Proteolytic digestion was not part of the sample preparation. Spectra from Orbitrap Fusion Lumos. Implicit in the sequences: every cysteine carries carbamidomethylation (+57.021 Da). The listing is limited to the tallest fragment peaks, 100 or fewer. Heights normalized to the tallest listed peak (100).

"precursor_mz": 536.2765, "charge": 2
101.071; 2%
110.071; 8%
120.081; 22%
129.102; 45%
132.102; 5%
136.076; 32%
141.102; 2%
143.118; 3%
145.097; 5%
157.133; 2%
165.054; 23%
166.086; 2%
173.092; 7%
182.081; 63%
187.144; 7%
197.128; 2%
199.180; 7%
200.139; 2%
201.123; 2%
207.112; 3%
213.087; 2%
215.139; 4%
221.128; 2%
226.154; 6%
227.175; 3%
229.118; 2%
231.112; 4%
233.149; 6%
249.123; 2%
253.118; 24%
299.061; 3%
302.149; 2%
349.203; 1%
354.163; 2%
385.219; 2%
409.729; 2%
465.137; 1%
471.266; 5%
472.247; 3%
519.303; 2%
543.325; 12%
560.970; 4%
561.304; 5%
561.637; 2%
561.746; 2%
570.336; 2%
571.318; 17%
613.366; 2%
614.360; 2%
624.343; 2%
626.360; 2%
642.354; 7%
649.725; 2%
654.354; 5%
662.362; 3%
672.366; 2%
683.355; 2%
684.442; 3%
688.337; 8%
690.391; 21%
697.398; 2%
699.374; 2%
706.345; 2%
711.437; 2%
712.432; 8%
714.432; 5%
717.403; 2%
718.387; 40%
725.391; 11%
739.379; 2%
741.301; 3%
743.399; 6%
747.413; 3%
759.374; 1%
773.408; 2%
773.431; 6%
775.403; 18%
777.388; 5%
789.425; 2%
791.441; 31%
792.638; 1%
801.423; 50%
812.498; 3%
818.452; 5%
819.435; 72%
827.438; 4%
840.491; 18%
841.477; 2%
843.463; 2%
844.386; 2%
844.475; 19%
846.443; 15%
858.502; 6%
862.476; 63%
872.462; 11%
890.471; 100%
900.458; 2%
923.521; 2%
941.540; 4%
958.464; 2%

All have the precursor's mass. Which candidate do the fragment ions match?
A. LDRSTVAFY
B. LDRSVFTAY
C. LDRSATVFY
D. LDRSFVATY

B - LDRSVFTAY. b and y ions that find a matching peak: 8 for A, 11 for B, 7 for C and 9 for D.

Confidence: 0.99
Annotated peaks: 182.08 y1; 253.12 y2; 354.16 y3; 958.46 y8; 229.12 b2; 385.22 b3; 472.25 b4; 571.32 b5; 718.39 b6; 819.44 b7; 890.47 b8; 801.42 b7-H2O; 872.46 b8-H2O; 201.12 a2; 543.33 a5; 690.39 a6; 791.44 a7; 862.48 a8; 145.10 int(TA-CO); 173.09 int(TA); 221.13 int(FT-CO); 231.11 int(FT-H2O); 249.12 int(FT); 120.08 immonium F; 136.08 immonium Y